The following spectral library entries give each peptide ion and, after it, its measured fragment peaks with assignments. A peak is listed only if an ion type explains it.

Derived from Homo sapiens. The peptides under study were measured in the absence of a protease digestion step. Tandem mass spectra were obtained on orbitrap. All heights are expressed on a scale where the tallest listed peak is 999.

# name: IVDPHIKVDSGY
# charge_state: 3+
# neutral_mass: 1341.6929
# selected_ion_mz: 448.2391
m/z | rel. int. | annotation
110.072 | 277 | imm(H)
136.076 | 697 | imm(Y)
182.082 | 551 | y1
185.165 | 520 | a2
213.159 | 150 | b2
239.104 | 216 | y2
310.177 | 449 | b3-H2O
328.187 | 121 | b3
348.203 | 103 | int. PHI
407.230 | 264 | b4-H2O
450.732 | 97 | y8-H2O^2
459.738 | 719 | y8^2
499.260 | 138 | y9-H2O^2
508.267 | 999 | y9^2
668.327 | 186 | y6
690.394 | 118 | int. PHIKVD
781.413 | 450 | y7
918.464 | 173 | y8
ID confidence: confident

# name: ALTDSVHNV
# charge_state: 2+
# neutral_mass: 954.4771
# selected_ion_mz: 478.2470
m/z | rel. int. | annotation
72.082 | 107 | imm(V)
74.061 | 77 | imm(T)
86.097 | 922 | imm(L/I)
110.072 | 389 | imm(H)
157.134 | 999 | a2
185.129 | 268 | b2
187.144 | 37 | int. LT-CO
189.087 | 34 | int. TD-CO
215.103 | 43 | y2-NH3
215.139 | 49 | int. LT
217.083 | 43 | int. TD
232.130 | 61 | y2
237.134 | 31 | int. VH
252.109 | 100 | int. HN
286.104 | 26 | int. TDS-H2O
304.116 | 27 | int. TDS
324.167 | 48 | int. SVH
351.180 | 30 | y3-H2O
352.162 | 42 | y3-NH3
353.683 | 26 | b7-H2O^2
369.189 | 348 | y3
411.196 | 69 | b8-NH3^2
433.724 | 39 | y8-H2O^2
438.210 | 23 | int. SVHN
439.195 | 72 | int. DSVH
468.258 | 37 | y4
555.290 | 97 | y5
569.296 | 25 | b6-H2O
670.321 | 86 | y6
753.362 | 22 | y7-H2O
754.340 | 25 | y7-NH3
771.363 | 101 | y7
ID confidence: confident